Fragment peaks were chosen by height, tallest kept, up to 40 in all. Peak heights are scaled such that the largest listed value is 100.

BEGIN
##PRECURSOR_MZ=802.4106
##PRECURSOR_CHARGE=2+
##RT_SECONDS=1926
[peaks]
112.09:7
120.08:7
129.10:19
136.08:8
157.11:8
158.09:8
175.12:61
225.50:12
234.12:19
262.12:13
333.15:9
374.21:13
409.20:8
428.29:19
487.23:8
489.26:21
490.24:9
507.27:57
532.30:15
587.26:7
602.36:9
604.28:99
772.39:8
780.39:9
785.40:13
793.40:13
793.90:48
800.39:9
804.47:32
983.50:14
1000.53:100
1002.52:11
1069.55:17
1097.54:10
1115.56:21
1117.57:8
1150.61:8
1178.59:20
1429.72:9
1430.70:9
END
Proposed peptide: NFARN[Deamidated]GFTVAVHNR (90%)
PTMs: deamidation on N5; Precursor mass error: +3.2 ppm; Explained intensity: 63%; Backbone bonds with an ion: 6 of 13; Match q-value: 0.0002; Precursor neutral mass: 1602.807 Da
Ion assignments:
112.09 immonium R-NH3
120.08 immonium F
157.11 y1-H2O
158.09 y1-NH3
175.12 y1
234.12 a2
262.12 b2
333.15 b3
409.20 y3-NH3
489.26 b4
490.24 int(FARN[Deamidated])
587.26 b5-NH3
604.28 b5
793.40 p-H2O^2
793.90 p-NH3^2
983.50 y9-NH3
1000.53 y9
1097.54 y10-H2O
1115.56 y10
1178.59 b11

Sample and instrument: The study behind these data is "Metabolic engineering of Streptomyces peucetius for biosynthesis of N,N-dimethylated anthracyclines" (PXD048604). The biological material was derived from Streptomyces peucetius subsp. caesius. Proteolytic enzyme: trypsin. MS/MS on Q Exactive HF, fragmentation by HCD.